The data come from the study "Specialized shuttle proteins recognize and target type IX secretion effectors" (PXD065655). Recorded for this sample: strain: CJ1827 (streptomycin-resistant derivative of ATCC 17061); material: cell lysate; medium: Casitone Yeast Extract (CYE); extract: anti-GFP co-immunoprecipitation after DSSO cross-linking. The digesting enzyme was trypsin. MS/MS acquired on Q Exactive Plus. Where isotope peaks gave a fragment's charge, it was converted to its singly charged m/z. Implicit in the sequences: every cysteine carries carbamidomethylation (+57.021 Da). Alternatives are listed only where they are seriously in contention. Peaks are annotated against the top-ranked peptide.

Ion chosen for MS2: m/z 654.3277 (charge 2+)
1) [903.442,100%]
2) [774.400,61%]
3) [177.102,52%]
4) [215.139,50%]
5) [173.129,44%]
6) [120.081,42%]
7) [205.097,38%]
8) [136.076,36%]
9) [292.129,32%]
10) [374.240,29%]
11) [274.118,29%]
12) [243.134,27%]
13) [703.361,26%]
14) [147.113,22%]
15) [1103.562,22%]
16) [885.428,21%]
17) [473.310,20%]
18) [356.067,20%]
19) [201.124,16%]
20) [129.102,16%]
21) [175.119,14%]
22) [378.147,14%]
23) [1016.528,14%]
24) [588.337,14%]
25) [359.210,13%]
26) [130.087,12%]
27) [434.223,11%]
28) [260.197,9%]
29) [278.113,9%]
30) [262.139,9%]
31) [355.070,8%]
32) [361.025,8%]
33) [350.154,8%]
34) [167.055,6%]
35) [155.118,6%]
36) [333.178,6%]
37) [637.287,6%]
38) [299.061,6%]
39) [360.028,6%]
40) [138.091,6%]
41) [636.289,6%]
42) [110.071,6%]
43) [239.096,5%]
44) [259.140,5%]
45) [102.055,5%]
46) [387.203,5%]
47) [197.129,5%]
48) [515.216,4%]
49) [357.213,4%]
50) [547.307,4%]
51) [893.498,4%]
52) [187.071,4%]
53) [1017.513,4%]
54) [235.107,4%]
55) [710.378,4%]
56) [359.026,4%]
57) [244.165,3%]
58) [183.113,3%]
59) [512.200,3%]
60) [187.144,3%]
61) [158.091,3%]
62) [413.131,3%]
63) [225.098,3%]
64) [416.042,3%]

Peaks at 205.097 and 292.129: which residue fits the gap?
They sit 87.032 apart, and that matches serine (S) (residue mass 87.032).

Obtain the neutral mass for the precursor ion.
Computed: 1306.641 Da. Method: (m/z − 1.00728) × 2.

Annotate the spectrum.
102.055	imm(E)
120.081	imm(F)
129.102	y1-H2O
130.087	y1-NH3
147.113	y1
173.129	internal-SI-CO
177.102	a2
183.113	internal-SI-H2O
187.071	internal-AD
201.124	internal-SI
205.097	b2
215.139	internal-IE-CO
235.107	internal-FS
243.134	internal-IE
260.197	y2
274.118	b3-H2O
292.129	b3
357.213	y3-NH3
374.240	y3
387.203	b4-H2O
473.310	y4
588.337	y5
703.361	y6
774.400	y7
885.428	y8-H2O
903.442	y8
1016.528	y9
1103.562	y10

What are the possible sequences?
GFSIEADDVNLK [99%]

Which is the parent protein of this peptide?
Carboxypeptidase Q (SAMN05444388_10457, A0A1M5M5Z8), residues 362 to 373.

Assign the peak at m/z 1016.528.
The peak at m/z 1016.528 is y9: the last 9 residues (IEADDVNLK), charge 1+.

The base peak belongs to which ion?
m/z 903.442 = y8; the last 8 residues (EADDVNLK), charge 1+.

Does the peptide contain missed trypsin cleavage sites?
The peptide contains none.